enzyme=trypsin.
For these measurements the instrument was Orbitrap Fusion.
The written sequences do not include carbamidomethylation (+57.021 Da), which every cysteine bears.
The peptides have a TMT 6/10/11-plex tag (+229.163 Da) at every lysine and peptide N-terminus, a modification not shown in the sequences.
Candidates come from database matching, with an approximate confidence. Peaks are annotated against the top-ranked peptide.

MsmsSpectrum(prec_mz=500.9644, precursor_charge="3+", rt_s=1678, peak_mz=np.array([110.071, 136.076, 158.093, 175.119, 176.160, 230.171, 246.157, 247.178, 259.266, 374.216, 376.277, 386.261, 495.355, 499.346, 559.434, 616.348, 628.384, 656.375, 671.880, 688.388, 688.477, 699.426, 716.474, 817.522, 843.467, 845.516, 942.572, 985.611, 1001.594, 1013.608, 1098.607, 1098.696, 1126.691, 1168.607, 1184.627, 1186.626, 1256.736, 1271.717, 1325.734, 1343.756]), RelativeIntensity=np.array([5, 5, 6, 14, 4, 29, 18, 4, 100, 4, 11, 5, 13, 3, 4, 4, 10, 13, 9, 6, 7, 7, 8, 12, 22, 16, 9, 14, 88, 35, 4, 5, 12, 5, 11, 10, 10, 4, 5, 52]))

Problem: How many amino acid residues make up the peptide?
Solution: Residue count: 9.

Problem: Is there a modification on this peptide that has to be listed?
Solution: No.

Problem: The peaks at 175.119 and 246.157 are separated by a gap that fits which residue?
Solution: The match is alanine (A): gap 71.038, residue mass 71.037.

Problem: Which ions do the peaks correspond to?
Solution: 1013.61 -> b5; 230.17 -> tag ion; 246.16 -> y2; 845.52 -> b3; 985.61 -> a5; 175.12 -> y1; 656.38 -> y6; 817.52 -> a3; 1126.69 -> b6; 942.57 -> b4; 716.47 -> b2; 688.48 -> a2; 158.09 -> y1-NH3; 1098.70 -> a6; 559.43 -> a1

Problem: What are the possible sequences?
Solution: KEEPALEAR (0.99)

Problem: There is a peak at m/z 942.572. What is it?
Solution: Peak at m/z 942.572, assigned b4: the first 4 residues (KEEP), charge 1+.

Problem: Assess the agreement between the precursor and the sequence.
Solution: With a calculated m/z of 500.9644, the error comes to 0.0 ppm.

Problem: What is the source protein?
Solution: Spore coat protein O (cotO, O31622), residues 119 to 127.